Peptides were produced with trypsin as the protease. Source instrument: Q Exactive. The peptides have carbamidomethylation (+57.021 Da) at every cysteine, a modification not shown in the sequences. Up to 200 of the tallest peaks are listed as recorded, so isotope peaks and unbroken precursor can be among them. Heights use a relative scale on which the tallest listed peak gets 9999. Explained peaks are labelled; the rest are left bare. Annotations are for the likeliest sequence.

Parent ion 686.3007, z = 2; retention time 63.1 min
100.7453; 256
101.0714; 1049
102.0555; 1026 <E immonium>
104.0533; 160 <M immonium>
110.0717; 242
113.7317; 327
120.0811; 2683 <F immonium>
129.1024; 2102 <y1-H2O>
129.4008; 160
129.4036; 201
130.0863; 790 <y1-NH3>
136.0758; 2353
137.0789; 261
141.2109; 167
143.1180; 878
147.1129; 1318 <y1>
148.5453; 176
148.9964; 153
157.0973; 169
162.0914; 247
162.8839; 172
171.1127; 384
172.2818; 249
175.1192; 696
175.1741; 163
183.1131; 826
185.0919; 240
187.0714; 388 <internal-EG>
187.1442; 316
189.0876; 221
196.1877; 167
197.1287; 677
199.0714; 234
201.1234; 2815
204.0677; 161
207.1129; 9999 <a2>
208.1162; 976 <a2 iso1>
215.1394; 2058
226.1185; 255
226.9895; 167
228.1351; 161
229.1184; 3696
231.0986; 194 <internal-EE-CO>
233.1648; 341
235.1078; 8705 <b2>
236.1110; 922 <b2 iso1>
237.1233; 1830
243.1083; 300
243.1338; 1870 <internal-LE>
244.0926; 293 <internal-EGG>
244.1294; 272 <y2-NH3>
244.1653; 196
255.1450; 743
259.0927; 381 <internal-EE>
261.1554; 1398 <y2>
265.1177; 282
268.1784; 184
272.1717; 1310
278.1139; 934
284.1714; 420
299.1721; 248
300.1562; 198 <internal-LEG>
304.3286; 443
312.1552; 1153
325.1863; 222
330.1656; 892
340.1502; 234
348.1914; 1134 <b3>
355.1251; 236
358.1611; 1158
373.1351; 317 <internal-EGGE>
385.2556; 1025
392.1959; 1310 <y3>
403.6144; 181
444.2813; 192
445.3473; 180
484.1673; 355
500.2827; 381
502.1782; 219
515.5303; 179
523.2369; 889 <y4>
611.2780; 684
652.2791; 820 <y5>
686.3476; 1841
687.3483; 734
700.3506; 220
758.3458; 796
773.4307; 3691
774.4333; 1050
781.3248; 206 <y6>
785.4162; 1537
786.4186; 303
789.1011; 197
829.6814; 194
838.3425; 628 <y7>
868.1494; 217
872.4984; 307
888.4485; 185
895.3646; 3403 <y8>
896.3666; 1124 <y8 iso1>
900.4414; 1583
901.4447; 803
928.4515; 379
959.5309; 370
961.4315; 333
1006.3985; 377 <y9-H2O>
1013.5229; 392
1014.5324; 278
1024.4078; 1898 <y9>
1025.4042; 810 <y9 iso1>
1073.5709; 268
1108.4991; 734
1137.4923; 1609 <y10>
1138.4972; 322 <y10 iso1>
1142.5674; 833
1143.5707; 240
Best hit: SFLEGGEEMMNK
Probability correct: 99%
Modified residues: none
Chemical formula: C57H90N14O21S2
Monoisotopic mass: 1370.5846 Da
Share of listed intensity explained: 48%
Backbone bonds with an ion: 10 of 11
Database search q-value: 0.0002
Observed mass: 1370.587 Da
Another precursor seems to contribute: ITDLGIFPDDHK (2+), giving b2 215.1394, y2 284.1714, b3 330.1656, y5 611.2780, y6 758.3458, y8 928.4515